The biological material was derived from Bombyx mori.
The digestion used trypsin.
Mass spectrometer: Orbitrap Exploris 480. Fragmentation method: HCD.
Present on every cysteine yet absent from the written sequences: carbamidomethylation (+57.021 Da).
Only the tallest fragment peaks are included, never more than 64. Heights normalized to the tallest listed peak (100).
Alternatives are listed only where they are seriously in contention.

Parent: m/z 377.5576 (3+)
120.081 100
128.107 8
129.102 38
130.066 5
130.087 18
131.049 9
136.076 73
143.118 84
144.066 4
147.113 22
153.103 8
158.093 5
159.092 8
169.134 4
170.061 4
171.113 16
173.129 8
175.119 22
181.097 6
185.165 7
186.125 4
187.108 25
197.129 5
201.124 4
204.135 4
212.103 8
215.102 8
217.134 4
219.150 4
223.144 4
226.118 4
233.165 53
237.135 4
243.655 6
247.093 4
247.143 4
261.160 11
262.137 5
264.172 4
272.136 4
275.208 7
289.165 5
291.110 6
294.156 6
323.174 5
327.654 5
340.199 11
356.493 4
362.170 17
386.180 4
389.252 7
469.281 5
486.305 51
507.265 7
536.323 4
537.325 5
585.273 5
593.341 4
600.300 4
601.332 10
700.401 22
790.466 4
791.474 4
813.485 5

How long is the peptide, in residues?
The peptide has 10 residues.

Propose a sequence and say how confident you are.
AVFIVDPNKK
How sure: 0.99

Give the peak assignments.
imm. F 120.081, y1-H2O 129.102, y1-NH3 130.087, a2 143.118, y1 147.113, b2-H2O 153.103, b2 171.113, internal-VD-CO 187.108, internal-PN 212.103, internal-VD 215.102, internal-VF-CO 219.150, internal-FI-CO 233.165, y4++ 243.655, internal-VF 247.143, internal-FI 261.160, y2 275.208, internal-PNK 340.199, y3 389.252, y4-NH3 469.281, y4 486.305, y5 601.332, y6 700.401, y7 813.485

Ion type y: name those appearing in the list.
y1, y2, y3, y4, y5, y6 and y7.

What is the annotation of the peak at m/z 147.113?
The identity of the m/z 147.113 peak is y1: the last residue (K), charge 1+.

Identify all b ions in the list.
b2.